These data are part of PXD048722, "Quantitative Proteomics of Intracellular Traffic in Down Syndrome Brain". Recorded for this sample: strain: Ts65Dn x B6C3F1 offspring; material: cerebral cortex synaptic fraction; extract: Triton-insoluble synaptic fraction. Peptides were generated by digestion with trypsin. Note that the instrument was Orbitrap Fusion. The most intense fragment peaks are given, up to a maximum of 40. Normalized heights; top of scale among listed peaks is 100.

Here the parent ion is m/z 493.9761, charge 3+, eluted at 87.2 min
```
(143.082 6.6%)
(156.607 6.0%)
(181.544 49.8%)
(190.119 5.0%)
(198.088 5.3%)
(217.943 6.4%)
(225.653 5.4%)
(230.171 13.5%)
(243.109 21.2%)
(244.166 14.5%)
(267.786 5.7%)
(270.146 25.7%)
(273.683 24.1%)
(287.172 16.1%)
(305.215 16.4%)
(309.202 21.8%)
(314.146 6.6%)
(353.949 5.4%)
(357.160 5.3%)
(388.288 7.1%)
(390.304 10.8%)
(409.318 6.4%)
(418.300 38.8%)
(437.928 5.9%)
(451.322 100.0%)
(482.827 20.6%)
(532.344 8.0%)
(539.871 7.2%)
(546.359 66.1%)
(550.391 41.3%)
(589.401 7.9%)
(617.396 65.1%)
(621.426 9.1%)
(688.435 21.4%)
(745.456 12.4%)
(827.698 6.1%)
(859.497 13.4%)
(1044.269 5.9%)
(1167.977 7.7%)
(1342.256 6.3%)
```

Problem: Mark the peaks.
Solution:
  451.322 y(1)
  550.391 y(2)
  621.426 y(3)
  418.300 b(1)
  546.359 b(2)
  617.396 b(3)
  688.435 b(4)
  745.456 b(5)
  859.497 b(6)
  390.304 a(1)
  589.401 a(3)
  143.082 internal-AA
  243.109 internal-AGN
  314.146 internal-AAGN
  305.215 cleaved tag

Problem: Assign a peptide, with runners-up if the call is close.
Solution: (+304.21)-LQAAGNAVK(+304.21)
Probability correct: 0.99
Could also be: nothing close